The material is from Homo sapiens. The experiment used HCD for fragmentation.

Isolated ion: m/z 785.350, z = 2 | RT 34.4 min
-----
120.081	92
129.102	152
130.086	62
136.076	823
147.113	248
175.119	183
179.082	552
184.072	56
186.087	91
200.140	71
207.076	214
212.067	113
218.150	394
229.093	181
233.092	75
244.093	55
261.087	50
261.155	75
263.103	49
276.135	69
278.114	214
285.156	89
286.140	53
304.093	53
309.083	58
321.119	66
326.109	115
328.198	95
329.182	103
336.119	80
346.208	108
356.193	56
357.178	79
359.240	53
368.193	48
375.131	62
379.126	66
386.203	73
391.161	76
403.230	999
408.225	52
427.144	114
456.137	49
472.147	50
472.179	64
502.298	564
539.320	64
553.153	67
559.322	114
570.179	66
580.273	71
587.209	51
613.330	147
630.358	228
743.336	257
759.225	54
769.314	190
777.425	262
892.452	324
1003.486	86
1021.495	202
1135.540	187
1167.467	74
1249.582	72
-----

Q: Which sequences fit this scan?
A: [Carbamyl]-YNNNEDFQVGQAK
Reliability: confident, 99%
Alternatives: none close

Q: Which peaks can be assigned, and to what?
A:
ion	m/z
y1+	147.113
y2+	218.150
y3+	346.208
y4+	403.230
y5+	502.298
y6+	630.358
y7+	777.425
y8+	892.452
y9+	1021.495
y10+	1135.540
y11+	1249.582
b1+	207.076
b2+	321.119
b9+	1167.467
y1-H2O+	129.102
y1-NH3+	130.086
y2-H2O+	200.140
y3-H2O+	328.198
y3-NH3+	329.182
y4-NH3+	386.203
y6-NH3+	613.330
y9-H2O+	1003.486
b2-NH3+	304.093
a1+	179.082
internal GQ	186.087
internal NN	229.093
internal NE	244.093
internal DF	263.103
internal FQ	276.135
internal QVG	285.156
internal VGQA	356.193
internal DFQ	391.161
internal NNNE	472.179
immonium F	120.081
immonium Y	136.076

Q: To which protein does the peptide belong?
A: Transketolase (TKT, P29401), residues 481 to 493.